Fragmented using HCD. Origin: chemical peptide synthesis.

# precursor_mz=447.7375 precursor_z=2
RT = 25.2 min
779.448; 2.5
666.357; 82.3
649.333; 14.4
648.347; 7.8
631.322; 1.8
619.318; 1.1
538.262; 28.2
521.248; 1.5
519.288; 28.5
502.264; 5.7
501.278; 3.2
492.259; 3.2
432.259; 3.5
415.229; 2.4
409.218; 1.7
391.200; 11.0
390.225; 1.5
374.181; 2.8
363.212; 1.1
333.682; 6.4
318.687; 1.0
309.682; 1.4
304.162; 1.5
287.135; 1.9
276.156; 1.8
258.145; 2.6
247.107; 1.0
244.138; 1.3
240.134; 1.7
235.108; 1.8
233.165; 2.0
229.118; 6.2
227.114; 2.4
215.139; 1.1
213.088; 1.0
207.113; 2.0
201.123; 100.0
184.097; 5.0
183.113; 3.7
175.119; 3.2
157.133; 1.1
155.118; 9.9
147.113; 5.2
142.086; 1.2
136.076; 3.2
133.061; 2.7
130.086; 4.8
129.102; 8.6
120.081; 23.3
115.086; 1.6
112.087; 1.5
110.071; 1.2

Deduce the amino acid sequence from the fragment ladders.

Taking the precursor at m/z 447.7375 with its charge of 2+, we get a neutral mass of 893.460 Da.

Start at 19.018 (water plus a proton) and follow the y series from the C-terminus:
y1 147.113: +128.095 = K
y2 276.156: +129.043 = E
y3 432.259: +156.103 = R
y4 519.288: +87.029 = S
y5 666.357: +147.069 = F
y6 779.448: +113.091 = L/I
Beyond the last y ion, up to the whole peptide (MH+): 115.02 = D

b ions in order from the N-terminus, measured from a proton (1.007):
b2 229.118: +228.111 = maybe D + L/I, or E + V, or M + P; order not shown
b? 619.318: +390.200 = a stretch of undetermined residues
Step from the final b ion to the whole peptide (MH+ - H2O): 257.14 = maybe E + K, or R + T; order not shown

Peptide matched to the spectrum: DIFSREK, computed mass 893.461 Da. The ladders do not distinguish L from I.

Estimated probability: 99%
Peak assignments: 147.113 (y1), 276.156 (y2), 432.259 (y3), 519.288 (y4), 666.357 (y5), 333.682 (y5++), 779.448 (y6), 390.225 (y6++), 229.118 (b2), 619.318 (b5), 129.102 (y1-H2O), 130.086 (y1-NH3), 258.145 (y2-H2O), 415.229 (y3-NH3), 501.278 (y4-H2O), 502.264 (y4-NH3), 648.347 (y5-H2O), 649.333 (y5-NH3), 201.123 (a2), 207.113 (int FS-CO), 235.108 (int FS), 244.138 (int SR), 112.087 (imm(R-NH3)), 120.081 (imm(F))